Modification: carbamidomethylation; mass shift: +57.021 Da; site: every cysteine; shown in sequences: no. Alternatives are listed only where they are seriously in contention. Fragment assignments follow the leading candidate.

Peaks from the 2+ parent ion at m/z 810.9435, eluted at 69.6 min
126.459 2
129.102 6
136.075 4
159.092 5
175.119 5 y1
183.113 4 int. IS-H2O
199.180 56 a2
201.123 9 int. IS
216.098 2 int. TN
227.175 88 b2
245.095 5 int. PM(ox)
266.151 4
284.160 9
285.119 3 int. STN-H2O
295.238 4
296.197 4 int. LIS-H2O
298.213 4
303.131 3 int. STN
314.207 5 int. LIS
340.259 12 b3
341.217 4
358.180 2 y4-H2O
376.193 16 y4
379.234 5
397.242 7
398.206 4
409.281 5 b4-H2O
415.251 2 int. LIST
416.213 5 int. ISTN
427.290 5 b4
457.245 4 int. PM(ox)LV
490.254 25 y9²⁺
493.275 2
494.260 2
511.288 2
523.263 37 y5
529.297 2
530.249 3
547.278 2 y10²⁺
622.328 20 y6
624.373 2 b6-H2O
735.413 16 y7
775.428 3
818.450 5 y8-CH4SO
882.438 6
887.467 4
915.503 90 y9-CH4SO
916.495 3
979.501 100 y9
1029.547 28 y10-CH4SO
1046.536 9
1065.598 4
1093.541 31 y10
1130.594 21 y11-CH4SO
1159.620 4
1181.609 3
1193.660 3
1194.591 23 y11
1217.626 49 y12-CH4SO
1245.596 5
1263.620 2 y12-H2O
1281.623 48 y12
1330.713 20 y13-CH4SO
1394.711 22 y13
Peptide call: ILISTNPM(ox)LVFGGSR
P(correct): 99%
Alternative assignments: none
PTMs: oxidation on M8 | Formula: C72H121N19O21S | Precursor error: +1.2 ppm | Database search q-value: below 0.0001 | Protein: UNC-45/Cro1/She4 central domain-containing protein (SMACR_08804, A0A8S8ZGG1) | Position in protein: 476-490 | Taxon: Sordaria macrospora | Order not shown by the fragments: P7-M8, G12-S14

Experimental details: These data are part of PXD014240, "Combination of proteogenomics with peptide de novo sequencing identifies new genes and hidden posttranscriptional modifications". Sampled organism(s): Sordaria macrospora. Sample conditions: strain: R19027 (wild type); genotype: wild type; genome: PRJNA391581; material: mycelium; time: 7 days; medium: BMM liquid medium; method: trypsin digestion, pH 8. The digest was prepared with trypsin.